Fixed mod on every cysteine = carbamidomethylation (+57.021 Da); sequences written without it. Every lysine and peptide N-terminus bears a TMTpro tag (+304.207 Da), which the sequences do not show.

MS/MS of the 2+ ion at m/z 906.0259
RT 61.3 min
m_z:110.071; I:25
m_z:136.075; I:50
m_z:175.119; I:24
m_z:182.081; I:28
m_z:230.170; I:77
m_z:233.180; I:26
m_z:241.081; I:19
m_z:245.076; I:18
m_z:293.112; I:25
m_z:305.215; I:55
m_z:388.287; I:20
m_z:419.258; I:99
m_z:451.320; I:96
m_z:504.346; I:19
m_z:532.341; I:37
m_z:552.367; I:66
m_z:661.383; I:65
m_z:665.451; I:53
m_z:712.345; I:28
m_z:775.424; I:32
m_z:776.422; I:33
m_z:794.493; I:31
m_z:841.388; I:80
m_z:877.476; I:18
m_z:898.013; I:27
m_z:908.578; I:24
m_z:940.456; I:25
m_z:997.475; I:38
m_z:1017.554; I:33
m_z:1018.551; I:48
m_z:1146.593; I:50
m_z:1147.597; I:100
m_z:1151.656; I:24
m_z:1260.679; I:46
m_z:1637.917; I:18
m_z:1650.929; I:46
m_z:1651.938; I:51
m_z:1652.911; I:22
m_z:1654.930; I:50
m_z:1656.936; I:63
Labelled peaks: 451.32 y1 +K | 552.37 y2 +T | 665.45 y3 +L | 794.49 y4 +E | 419.26 b1 +N | 532.34 b2 +L | 661.38 b3 +E | 775.42 b4 +N | 1017.55 b6 +EL | 1146.59 b7 +E | 504.35 a2 | 305.22 whole tag
Call: NLENELELTK
Confidence: 99%
Calculated mass: 1810.0333 Da; Share of listed intensity explained: 38%; Cleavages seen: 8 of 9; Source protein: Centromere protein F (CENPF, P49454); Location: 2592-2601; Measured neutral mass: 1810.037 Da; Order not fixed by the main ion series: E5-L6

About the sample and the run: Sampled organism(s): Homo sapiens. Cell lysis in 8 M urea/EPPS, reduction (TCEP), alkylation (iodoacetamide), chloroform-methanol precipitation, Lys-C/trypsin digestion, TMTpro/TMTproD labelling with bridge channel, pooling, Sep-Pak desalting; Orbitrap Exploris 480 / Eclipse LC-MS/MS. The proteins had been digested by trypsin. Peptide fragmentation: HCD.